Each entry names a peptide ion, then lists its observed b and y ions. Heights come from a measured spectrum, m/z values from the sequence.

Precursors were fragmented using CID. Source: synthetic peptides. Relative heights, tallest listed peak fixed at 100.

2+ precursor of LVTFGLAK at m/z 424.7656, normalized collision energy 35
735.440   4 = y7;
702.419   1 = b7;
636.372   100 = y6;
631.381   1 = b6;
535.324   5 = y5;
518.297   1 = b5;
461.276   1 = b4;
388.255   3 = y4;
368.224   1 = y7++;
331.234   1 = y3;
318.689   1 = y6++;
314.207   3 = b3;
268.166   1 = y5++;
218.150   1 = y2;
213.160   31 = b2;
194.631   1 = y4++;
147.113   1 = y1

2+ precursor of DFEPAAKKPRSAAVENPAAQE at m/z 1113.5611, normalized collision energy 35
1951.003   1 = b19;
1879.966   1 = b18;
1834.977   2 = y18;
1808.929   1 = b17;
1737.924   1 = y17;
1711.876   18 = b16;
1666.887   3 = y16;
1597.833   16 = b15;
1595.850   8 = y15;
1468.791   18 = b14;
1467.755   28 = y14;
1369.722   5 = b13;
1339.660   55 = y13;
1298.685   3 = b12;
1242.607   2 = y12;
1227.648   1 = b11;
1140.616   3 = b10;
1086.506   2 = y11;
1056.048   100 = y20++;
1040.035   66 = b20++;
999.474   2 = y10;
984.515   7 = b9;
982.513   13 = y19++;
976.005   31 = b19++;
940.487   18 = b18++;
928.437   1 = y9;
917.992   71 = y18++;
904.968   2 = b17++;
887.462   11 = b8;
869.466   4 = y17++;
857.400   2 = y8;
856.442   7 = b16++;
833.947   5 = y16++;
799.420   1 = b15++;
798.429   6 = y15++;
759.367   2 = b7;
758.332   1 = y7;
734.899   1 = b14++;
734.381   1 = y14++;
685.365   1 = b13++;
649.846   1 = b12++;
631.272   7 = b6;
629.289   5 = y6;
614.328   1 = b11++;
560.235   2 = b5;
515.246   15 = y5;
489.198   1 = b4;
418.193   1 = y4;
392.145   1 = b3;
347.156   1 = y3

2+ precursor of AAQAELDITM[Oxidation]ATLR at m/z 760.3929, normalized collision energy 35
1377.704   1 = y12;
1345.667   11 = b13;
1249.646   25 = y11;
1232.583   30 = b12;
1178.609   26 = y10;
1131.535   29 = b11;
1060.498   26 = b10;
1049.566   66 = y9;
936.482   95 = y8;
913.463   29 = b9;
821.455   33 = y7;
812.415   52 = b8;
708.371   100 = y6;
699.331   28 = b7;
689.356   29 = y12++;
625.326   3 = y11++;
607.323   47 = y5;
584.304   42 = b6;
471.220   22 = b5;
468.745   1 = y8++;
460.288   47 = y4;
411.231   1 = y7++;
389.251   32 = y3;
342.177   9 = b4;
288.203   21 = y2;
271.140   9 = b3

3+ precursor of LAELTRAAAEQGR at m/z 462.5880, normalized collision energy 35
1026.558   1 = b10;
897.515   2 = b9;
826.478   6 = b8;
755.441   5 = b7;
702.353   7 = y7;
684.404   1 = b6;
636.836   96 = y12++;
631.316   8 = y6;
606.323   1 = b12++;
577.812   3 = b11++;
560.279   51 = y5;
536.797   100 = y10++;
528.303   6 = b5;
513.783   7 = b10++;
489.242   22 = y4;
480.254   99 = y9++;
449.261   14 = b9++;
429.731   20 = y8++;
427.255   15 = b4;
413.743   41 = b8++;
378.224   13 = b7++;
360.199   16 = y3;
351.680   1 = y7++;
342.706   14 = b6++;
316.162   3 = y6++;
314.171   22 = b3;
280.643   8 = y5++;
245.124   2 = y4++;
232.140   5 = y2;
185.128   61 = b2;
180.603   1 = y3++;
175.119   1 = y1

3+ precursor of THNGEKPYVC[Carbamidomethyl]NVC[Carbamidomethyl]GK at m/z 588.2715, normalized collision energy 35
1300.574   1 = b11;
1224.586   2 = y10;
1186.531   1 = b10;
1096.491   43 = y9;
1026.500   3 = b9;
999.439   5 = y8;
927.432   2 = b8;
836.375   21 = y7;
831.380   3 = y14++;
780.340   7 = b13++;
737.307   44 = y6;
705.829   100 = y12++;
700.325   13 = b12++;
667.316   10 = b6;
650.791   5 = b11++;
612.797   19 = y10++;
577.276   37 = y5;
548.749   36 = y9++;
539.221   12 = b5;
513.754   13 = b9++;
500.223   2 = y8++;
464.220   10 = b8++;
463.233   6 = y4;
418.691   3 = y7++;
410.178   2 = b4;
382.688   2 = b7++;
369.157   3 = y6++;
364.165   9 = y3;
353.157   10 = b3;
334.162   1 = b6++;
239.114   60 = b2;
232.120   1 = y4++;
204.134   5 = y2;
177.082   1 = b3++

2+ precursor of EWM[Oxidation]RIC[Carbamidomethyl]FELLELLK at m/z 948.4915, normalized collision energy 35
1766.933   2 = y13;
1749.870   48 = b13;
1636.786   35 = b12;
1580.854   4 = y12;
1523.702   49 = b11;
1433.818   6 = y11;
1394.660   27 = b10;
1281.575   39 = b9;
1277.717   15 = y10;
1168.491   53 = b8;
1164.633   24 = y9;
1039.449   16 = b7;
1004.603   11 = y8;
892.380   78 = b6;
875.439   48 = b13++;
857.534   39 = y7;
790.931   22 = y12++;
762.355   100 = b11++;
732.350   22 = b5;
728.492   44 = y6;
717.413   29 = y11++;
697.833   68 = b10++;
641.291   79 = b9++;
639.362   15 = y10++;
619.266   22 = b4;
615.408   40 = y5;
584.749   28 = b8++;
520.228   7 = b7++;
502.805   24 = y8++;
502.324   24 = y4;
463.165   7 = b3;
429.271   59 = y7++;
373.281   37 = y3

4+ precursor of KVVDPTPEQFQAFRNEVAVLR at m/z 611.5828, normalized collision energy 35
1340.684   1 = b12;
1302.728   1 = y11;
1269.647   1 = b11;
1174.669   1 = y10;
1141.589   3 = b10;
1135.102   1 = b20++;
1108.577   1 = y19++;
1103.632   1 = y9;
1078.560   1 = b19++;
1029.026   3 = b18++;
1001.529   1 = y17++;
994.520   11 = b9;
993.508   9 = b17++;
956.564   1 = y8;
943.973   94 = b16++;
902.479   95 = y15++;
879.452   6 = b15++;
866.462   7 = b8;
853.952   10 = y14++;
822.431   13 = b14++;
800.462   9 = y7;
789.431   40 = y13++;
772.410   7 = y20+++;
757.071   9 = b20+++;
744.380   14 = b13++;
739.387   4 = y19+++;
737.419   7 = b7;
725.402   68 = y12++;
719.376   5 = b19+++;
706.364   17 = y18+++;
686.420   54 = y6;
670.846   40 = b12++;
668.022   28 = y17+++;
662.674   88 = b17+++;
651.867   61 = y11++;
640.366   97 = b6;
635.671   17 = y16+++;
635.327   21 = b11++;
629.651   37 = b16+++;
586.637   6 = b15+++;
571.298   27 = b10++;
569.637   4 = y14+++;
557.377   33 = y5;
552.320   54 = y9++;
548.623   15 = b14+++;
539.319   8 = b5;
526.623   19 = y13+++;
497.764   20 = b9++;
483.937   8 = y12+++;
478.785   11 = y8++;
458.309   100 = y4;
442.266   20 = b4;
434.914   6 = y11+++;
433.735   8 = b8++;
400.735   3 = y7++;
392.228   1 = y10+++;
387.271   21 = y3;
369.213   1 = b7++;
327.239   9 = b3;
320.687   16 = b6++;
319.526   1 = y8+++;
288.203   8 = y2;
279.192   2 = y5++;
270.163   1 = b5++;
229.658   2 = y4++;
228.171   1 = b2;
194.139   1 = y3++;
175.119   1 = y1

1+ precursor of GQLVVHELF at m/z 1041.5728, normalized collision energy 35
876.494   100 = b8;
856.493   3 = y7;
763.410   67 = b7;
743.409   3 = y6;
644.340   9 = y5;
634.367   18 = b6;
545.272   24 = y4;
497.308   3 = b5;
408.213   1 = y3;
398.240   2 = b4;
299.171   1 = b3

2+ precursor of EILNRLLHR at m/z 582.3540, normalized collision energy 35
1034.658   1 = y8;
989.589   100 = b8;
921.574   1 = y7;
852.530   29 = b7;
808.490   3 = y6;
739.446   7 = b6;
694.447   4 = y5;
626.362   10 = b5;
538.346   23 = y4;
517.833   67 = y8++;
495.298   18 = b8++;
470.261   2 = b4;
461.291   8 = y7++;
425.262   12 = y3;
404.749   3 = y6++;
370.227   1 = b6++;
356.218   1 = b3;
347.727   3 = y5++;
312.178   11 = y2;
243.134   5 = b2;
175.119   27 = y1